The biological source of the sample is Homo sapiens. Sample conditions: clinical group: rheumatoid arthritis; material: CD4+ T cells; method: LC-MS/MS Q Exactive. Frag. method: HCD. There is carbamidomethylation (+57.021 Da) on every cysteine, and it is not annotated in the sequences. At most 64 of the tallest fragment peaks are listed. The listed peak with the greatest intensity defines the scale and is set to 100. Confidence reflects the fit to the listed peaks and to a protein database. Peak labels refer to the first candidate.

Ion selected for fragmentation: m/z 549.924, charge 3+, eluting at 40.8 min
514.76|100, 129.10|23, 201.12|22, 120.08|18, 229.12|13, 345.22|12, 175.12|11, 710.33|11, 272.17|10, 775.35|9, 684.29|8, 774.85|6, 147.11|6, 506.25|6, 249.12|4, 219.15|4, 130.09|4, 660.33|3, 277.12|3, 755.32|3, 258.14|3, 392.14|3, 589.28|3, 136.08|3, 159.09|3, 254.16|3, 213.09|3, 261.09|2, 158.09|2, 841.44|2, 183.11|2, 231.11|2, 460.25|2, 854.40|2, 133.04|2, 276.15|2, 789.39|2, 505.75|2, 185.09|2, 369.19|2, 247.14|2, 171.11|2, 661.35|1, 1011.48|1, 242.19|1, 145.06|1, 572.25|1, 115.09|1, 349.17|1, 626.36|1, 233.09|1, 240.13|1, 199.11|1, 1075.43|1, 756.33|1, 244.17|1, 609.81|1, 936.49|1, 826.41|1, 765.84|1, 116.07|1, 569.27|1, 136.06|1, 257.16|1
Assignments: {"y1+ +R": 175.12, "y3+ +AV": 345.22, "y4+ +D": 460.25, "y6+ +AE": 660.33, "y7+ +D": 775.35, "y9++ +PR": 514.76, "y12++ +FED": 710.33, "y13++ +E": 774.85, "b2+ +VE": 229.12, "y1-NH3+": 158.09, "y2-NH3+": 257.16, "y9-NH3+": 1011.48, "y9-H2O++": 505.75, "y9-NH3++": 506.25, "y13-H2O++": 765.84, "a2+": 201.12, "int. AV": 171.11, "int. DP-CO": 185.09, "int. DP": 213.09, "int. EF-CO": 249.12, "int. PR": 254.16, "int. EF": 277.12, "int. DPR": 369.19, "int. FED": 392.14, "int. PRDAE": 569.27, "int. PRDAED": 684.29, "immonium F": 120.08}
Sequence: VEFEDPRDAEDAVR (very strong, 99%)
Mods: none
Matched intensity: 71%
Cleavages seen: 8 of 13
Protein's organism: Homo sapiens
Precursor neutral mass: 1646.750 Da